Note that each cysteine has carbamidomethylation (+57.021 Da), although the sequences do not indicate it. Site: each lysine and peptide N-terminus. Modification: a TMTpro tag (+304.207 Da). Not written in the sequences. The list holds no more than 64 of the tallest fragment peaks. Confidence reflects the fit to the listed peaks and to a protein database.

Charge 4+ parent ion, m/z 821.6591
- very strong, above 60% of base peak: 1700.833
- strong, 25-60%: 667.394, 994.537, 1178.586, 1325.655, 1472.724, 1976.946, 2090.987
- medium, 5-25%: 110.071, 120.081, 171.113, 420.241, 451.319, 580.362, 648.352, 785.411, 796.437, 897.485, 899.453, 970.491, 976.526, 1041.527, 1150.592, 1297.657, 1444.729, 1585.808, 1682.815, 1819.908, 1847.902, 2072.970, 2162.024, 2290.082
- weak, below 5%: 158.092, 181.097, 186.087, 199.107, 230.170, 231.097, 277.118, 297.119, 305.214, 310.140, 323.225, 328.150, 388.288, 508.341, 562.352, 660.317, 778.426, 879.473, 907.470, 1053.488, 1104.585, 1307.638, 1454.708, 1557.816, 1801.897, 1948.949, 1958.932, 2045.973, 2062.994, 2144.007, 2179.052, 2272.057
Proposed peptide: DIDHNAAHFFLDFENAQPTESEK
Match confidence: 99%
Calculated monoisotopic mass: 3282.6079 Da; Bond coverage: 21 of 22; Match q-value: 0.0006; Neutral mass: 3282.607 Da
Annotation: 451.32 -> y(1) +K, 580.36 -> y(2) +E, 667.39 -> y(3) +S, 796.44 -> y(4) +E, 897.49 -> y(5) +T, 994.54 -> y(6) +P, 420.24 -> b(1) +D, 648.35 -> b(3) +ID, 785.41 -> b(4) +H, 899.45 -> b(5) +N, 970.49 -> b(6) +A, 1041.53 -> b(7) +A, 1178.59 -> b(8) +H, 1325.66 -> b(9) +F, 1472.72 -> b(10) +F, 1585.81 -> b(11) +L, 1700.83 -> b(12) +D, 1847.90 -> b(13) +F, 1976.95 -> b(14) +E, 2090.99 -> b(15) +N, 2162.02 -> b(16) +A, 2290.08 -> b(17) +Q, 562.35 -> y(2)-H2O, 778.43 -> y(4)-H2O, 879.47 -> y(5)-H2O, 976.53 -> y(6)-H2O, 1104.59 -> y(7)-H2O, 1307.64 -> b(9)-H2O, 1454.71 -> b(10)-H2O, 1682.82 -> b(12)-H2O, 2072.97 -> b(15)-H2O, 2144.01 -> b(16)-H2O, 2272.06 -> b(17)-H2O, 1150.59 -> a(8), 1297.66 -> a(9), 1444.73 -> a(10), 1557.82 -> a(11), 1819.91 -> a(13), 1948.95 -> a(14), 2062.99 -> a(15), 158.09 -> internal-NA-CO, 171.11 -> internal-PT-CO, 181.10 -> internal-PT-H2O, 186.09 -> internal-NA, 199.11 -> internal-PT, 231.10 -> internal-TE, 277.12 -> internal-FE, 310.14 -> internal-PTE-H2O, 328.15 -> internal-PTE, 110.07 -> H immonium, 120.08 -> F immonium, 305.21 -> tag ion

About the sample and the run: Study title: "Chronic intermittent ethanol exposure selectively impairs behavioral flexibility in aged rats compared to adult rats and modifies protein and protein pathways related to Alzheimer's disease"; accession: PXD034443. The sample material stems from Rattus norvegicus. Sample details: material: hippocampus; time: aged (70 weeks old at start); tmt mix: ethanol gavage and water gavage rats; fraction: 19. Proteolysis was carried out with trypsin. Analysis was carried out on Q Exactive HF.